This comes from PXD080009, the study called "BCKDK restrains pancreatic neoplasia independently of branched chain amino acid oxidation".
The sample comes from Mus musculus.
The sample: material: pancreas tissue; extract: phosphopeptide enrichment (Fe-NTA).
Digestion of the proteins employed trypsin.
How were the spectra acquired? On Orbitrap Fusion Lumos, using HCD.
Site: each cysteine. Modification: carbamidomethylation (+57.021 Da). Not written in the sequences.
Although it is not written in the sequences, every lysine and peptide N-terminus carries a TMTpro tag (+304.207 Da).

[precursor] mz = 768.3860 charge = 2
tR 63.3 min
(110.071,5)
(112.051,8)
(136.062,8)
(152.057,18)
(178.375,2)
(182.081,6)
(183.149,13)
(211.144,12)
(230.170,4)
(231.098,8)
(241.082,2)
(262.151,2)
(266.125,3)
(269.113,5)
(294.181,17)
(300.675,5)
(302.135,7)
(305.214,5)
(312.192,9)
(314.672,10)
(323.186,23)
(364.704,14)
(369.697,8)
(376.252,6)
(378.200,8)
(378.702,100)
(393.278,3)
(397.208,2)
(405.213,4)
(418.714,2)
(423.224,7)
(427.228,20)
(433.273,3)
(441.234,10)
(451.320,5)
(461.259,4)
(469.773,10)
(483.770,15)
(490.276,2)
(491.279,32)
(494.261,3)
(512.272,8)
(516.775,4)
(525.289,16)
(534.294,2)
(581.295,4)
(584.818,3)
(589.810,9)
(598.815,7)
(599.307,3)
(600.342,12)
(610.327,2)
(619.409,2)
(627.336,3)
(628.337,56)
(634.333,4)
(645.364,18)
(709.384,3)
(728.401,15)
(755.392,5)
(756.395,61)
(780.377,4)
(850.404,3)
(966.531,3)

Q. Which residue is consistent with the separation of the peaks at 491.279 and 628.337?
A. The separation is 137.058, consistent with histidine (H) at residue mass 137.059.

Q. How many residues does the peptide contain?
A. 11 residues long.

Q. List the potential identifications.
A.
* ADHQPLTEASY 99%

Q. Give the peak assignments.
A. 182.081 y(1), 269.113 y(2), 780.377 y(7), 376.252 b(1), 491.279 b(2), 628.337 b(3), 756.395 b(4), 427.228 b(5)^2, 966.531 b(6), 483.770 b(6)^2, 534.294 b(7)^2, 598.815 b(8)^2, 634.333 b(9)^2, 610.327 b(3)-H2O, 418.714 b(5)-NH3^2, 525.289 b(7)-H2O^2, 589.810 b(8)-H2O^2, 600.342 a(3), 728.401 a(4), 294.181 int(PLT-H2O), 302.135 int(TEA), 312.192 int(PLT), 441.234 int(PLTE), 512.272 int(PLTEA), 599.307 int(PLTEAS), 110.071 imm. H, 305.214 whole tag